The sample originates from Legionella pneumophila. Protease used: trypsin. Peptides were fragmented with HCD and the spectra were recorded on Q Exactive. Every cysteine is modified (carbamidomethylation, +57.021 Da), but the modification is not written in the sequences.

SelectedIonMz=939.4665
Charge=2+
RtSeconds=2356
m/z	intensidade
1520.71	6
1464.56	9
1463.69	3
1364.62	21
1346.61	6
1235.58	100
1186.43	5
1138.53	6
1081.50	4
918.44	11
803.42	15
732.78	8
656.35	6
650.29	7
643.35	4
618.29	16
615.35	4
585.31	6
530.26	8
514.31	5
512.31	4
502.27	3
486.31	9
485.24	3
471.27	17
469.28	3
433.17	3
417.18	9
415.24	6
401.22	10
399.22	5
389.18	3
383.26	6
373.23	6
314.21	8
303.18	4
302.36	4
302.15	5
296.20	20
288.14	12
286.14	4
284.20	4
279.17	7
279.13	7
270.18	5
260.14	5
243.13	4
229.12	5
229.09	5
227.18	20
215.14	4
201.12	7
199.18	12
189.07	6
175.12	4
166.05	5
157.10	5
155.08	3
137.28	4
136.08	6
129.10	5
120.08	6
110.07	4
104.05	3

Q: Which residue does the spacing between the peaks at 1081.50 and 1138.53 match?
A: The residue matching the gap of 57.03 is glycine (G), residue mass 57.02.

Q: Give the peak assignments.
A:
175.12	y1+ +R
303.18	y3+ +GA
471.27	y5+ +PA
585.31	y6+ +N
656.35	y7+ +A
803.42	y8+ +F
918.44	y9+ +D
1081.50	y10+ +Y
1138.53	y11+ +G
1235.58	y12+ +P
618.29	y12++
1364.62	y13+ +E
1463.69	y14+ +V
1520.71	y15+ +G
227.18	b2+ +LL
415.24	b4+ +MG
514.31	b5+ +V
643.35	b6+ +E
1346.61	y13-H2O+
199.18	a2+
486.31	a5+
615.35	a6+
129.10	int. GV-CO
155.08	int. PG
157.10	int. GV
189.07	int. MG
201.12	int. VE-CO
229.12	int. VE
286.14	int. GVE
288.14	int. MGV
302.15	int. LMG
401.22	int. LMGV
417.18	int. MGVE
433.17	int. PGYD
104.05	Imm-M
120.08	Imm-F
136.08	Imm-Y

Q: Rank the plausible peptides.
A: {"LLMGVEPGYDFANPAGAR": 0.99}

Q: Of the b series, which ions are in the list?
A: b2, b4, b5 and b6.

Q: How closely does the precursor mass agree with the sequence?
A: theoretical_mz=939.4644; error=+2.3 ppm.

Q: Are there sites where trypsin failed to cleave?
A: Missed sites: 0.

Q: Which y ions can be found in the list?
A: y1, y3, y5, y6, y7, y8, y9, y10, y11, y12, y13, y14 and y15.